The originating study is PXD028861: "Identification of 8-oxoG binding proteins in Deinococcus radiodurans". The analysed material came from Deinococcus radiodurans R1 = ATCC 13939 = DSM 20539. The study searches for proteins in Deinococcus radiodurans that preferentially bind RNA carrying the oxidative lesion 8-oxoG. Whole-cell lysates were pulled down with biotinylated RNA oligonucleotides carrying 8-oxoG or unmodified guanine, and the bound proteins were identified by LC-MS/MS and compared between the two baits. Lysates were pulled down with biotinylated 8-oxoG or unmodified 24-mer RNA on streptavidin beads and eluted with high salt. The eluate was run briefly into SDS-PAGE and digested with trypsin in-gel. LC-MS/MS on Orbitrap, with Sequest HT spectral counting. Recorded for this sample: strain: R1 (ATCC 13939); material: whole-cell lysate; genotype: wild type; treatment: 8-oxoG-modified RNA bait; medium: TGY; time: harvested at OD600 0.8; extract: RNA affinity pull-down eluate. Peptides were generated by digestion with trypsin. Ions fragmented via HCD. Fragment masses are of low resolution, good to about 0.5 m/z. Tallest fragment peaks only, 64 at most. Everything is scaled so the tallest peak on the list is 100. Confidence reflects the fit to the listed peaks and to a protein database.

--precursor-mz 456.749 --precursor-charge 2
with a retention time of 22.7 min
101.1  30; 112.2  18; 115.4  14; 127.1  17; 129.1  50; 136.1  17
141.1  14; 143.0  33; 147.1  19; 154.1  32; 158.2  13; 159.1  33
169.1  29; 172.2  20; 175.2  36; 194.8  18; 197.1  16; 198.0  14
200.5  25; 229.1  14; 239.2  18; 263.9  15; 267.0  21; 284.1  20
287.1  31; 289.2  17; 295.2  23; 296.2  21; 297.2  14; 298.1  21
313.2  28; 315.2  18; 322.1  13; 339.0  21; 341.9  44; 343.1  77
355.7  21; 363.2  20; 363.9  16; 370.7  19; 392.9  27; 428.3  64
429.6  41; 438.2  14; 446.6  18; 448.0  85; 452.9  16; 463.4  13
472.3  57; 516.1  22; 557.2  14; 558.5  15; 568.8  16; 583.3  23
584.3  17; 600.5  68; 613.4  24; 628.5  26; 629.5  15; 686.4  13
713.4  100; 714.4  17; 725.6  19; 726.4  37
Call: QALQEPAR - 0.99
Modifications: none | Bond coverage: 5 of 7 | Taxon: Deinococcus radiodurans
Peak identities: 101.1: a1, 172.2: a2, 175.2: y1, 295.2: b3-H2O, 313.2: b3, 392.9: y7++, 448.0: precursor-H2O++, 472.3: y4, 583.3: y5-NH3, 600.5: y5, 713.4: y6, 714.4: y6 isotope